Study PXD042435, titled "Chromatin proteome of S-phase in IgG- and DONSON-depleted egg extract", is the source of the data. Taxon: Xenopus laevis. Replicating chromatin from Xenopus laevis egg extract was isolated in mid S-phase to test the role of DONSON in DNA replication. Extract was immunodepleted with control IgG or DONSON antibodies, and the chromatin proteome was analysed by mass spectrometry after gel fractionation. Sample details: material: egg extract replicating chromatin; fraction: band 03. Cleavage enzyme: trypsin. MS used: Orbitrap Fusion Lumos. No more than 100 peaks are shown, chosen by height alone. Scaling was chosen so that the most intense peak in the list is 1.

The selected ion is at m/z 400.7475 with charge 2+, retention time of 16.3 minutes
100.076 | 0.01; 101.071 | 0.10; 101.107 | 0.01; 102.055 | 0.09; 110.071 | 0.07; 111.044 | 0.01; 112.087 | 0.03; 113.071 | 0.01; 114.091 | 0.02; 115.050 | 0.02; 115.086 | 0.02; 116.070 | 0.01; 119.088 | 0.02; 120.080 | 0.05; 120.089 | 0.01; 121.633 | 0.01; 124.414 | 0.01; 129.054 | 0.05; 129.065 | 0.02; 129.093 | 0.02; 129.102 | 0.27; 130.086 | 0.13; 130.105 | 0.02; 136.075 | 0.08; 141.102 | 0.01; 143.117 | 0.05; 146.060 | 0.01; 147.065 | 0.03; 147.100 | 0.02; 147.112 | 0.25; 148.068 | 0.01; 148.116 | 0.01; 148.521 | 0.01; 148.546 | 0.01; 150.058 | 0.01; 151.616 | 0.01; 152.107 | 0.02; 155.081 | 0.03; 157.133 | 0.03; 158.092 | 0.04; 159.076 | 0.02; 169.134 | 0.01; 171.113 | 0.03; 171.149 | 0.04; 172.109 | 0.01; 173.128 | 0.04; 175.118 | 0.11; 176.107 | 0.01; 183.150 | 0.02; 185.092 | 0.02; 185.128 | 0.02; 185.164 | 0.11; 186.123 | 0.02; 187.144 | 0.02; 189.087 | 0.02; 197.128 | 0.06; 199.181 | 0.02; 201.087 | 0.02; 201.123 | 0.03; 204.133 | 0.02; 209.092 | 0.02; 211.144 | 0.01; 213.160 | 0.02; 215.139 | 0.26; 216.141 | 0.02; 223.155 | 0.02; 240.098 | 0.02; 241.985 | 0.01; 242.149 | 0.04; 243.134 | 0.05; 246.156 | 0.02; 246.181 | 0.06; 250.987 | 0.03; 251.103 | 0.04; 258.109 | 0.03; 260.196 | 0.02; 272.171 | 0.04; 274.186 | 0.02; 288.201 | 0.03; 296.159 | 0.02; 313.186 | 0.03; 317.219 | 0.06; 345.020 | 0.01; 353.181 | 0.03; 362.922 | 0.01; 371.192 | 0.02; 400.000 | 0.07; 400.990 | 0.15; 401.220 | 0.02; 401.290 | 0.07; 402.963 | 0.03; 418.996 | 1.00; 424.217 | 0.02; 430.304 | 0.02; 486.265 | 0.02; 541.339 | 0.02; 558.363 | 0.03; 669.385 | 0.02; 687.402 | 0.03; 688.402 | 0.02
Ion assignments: 147.112 y1, 246.181 y2, 430.304 y4, 558.363 y5, 687.402 y6, 243.134 b2, 371.192 b3, 129.102 y1-H2O, 130.086 y1-NH3, 541.339 y5-NH3, 669.385 y6-H2O, 353.181 b3-H2O, 424.217 b4-H2O, 215.139 a2, 313.186 int. QAI, 101.071 Q immonium, 101.107 K immonium, 102.055 E immonium, 130.105 y1-H2O M+1, 148.116 y1 M+1, 216.141 a2 M+1, 688.402 y6 M+1
Ranking: {"IEQAIVK": 0.30, "LEQLAVK": 0.30}
The evidence is split between these peptides.